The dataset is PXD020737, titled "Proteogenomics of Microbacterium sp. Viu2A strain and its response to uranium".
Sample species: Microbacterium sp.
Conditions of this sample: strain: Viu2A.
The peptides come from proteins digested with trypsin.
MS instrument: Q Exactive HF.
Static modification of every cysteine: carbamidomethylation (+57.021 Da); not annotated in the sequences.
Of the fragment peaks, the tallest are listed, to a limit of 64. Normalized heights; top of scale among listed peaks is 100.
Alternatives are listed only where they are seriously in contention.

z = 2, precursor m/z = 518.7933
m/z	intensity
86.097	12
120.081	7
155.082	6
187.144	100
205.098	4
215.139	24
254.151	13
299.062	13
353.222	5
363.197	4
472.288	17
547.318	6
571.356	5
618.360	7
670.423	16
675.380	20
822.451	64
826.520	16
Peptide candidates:
1. TIFGAALSTR (prob. 99%)
PTMs: none
Calculated mass: 1035.5713 Da
Precursor mass error: +0.7 ppm
Bonds covered: 5 of 9
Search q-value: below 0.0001
Measured neutral mass: 1035.572 Da
Identified fragments: 363.197 y3 | 547.318 y5 | 618.360 y6 | 675.380 y7 | 822.451 y8 | 215.139 b2 | 187.144 a2 | 205.098 FG internal | 86.097 L/I immonium | 120.081 F immonium
Another precursor seems to contribute: IPGVVVPISR, 2+, precursor 518.83. Ions: 472.288 y4 | 571.356 y5 | 670.423 y6 | 826.520 y8